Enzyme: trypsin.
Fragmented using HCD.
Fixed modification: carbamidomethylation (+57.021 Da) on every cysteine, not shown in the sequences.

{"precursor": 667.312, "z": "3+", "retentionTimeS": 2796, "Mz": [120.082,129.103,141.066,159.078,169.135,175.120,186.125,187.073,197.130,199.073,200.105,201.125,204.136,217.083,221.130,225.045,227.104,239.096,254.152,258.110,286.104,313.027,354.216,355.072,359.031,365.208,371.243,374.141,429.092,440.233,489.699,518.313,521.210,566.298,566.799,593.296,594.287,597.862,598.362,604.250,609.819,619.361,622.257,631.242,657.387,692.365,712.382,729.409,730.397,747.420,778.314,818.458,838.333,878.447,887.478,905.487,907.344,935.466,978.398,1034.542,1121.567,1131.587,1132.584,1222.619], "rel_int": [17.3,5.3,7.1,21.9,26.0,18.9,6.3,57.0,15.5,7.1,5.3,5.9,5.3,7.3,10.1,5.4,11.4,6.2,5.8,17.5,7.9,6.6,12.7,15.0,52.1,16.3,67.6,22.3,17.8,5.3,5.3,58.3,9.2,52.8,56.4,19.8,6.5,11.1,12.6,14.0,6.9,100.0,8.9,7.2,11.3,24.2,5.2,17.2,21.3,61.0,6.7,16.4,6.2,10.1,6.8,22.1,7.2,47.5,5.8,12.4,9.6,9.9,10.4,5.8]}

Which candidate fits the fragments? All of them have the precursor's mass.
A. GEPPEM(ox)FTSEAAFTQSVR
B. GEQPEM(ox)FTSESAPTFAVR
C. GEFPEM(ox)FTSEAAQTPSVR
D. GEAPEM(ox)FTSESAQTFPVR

D, peptide GEAPEM(ox)FTSESAQTFPVR. Matched fragment ions of the b and y series: 3 for A, 2 for B, 2 for C and 15 for D.

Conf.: 0.99
Interpreted peaks: {"120.082": "imm F", "159.078": "a2", "169.135": "int(PV-CO)", "175.120": "y1", "186.125": "y3++", "187.073": "b2", "197.130": "int(PV)", "199.073": "int(SE-H2O)", "200.105": "int(AQ)", "217.083": "int(SE)", "227.104": "int(PE)", "258.110": "b3", "354.216": "y3-NH3", "365.208": "y6-H2O++", "371.243": "y3", "374.141": "int(PEM(ox))", "518.313": "y4", "521.210": "int(PEM(ox)F)", "619.361": "y5", "622.257": "int(PEM(ox)FT)", "631.242": "b6", "729.409": "y6-H2O", "730.397": "y6-NH3", "747.420": "y6", "778.314": "b7", "818.458": "y7", "887.478": "y8-H2O", "905.487": "y8", "1034.542": "y9", "1121.567": "y10", "1222.619": "y11"}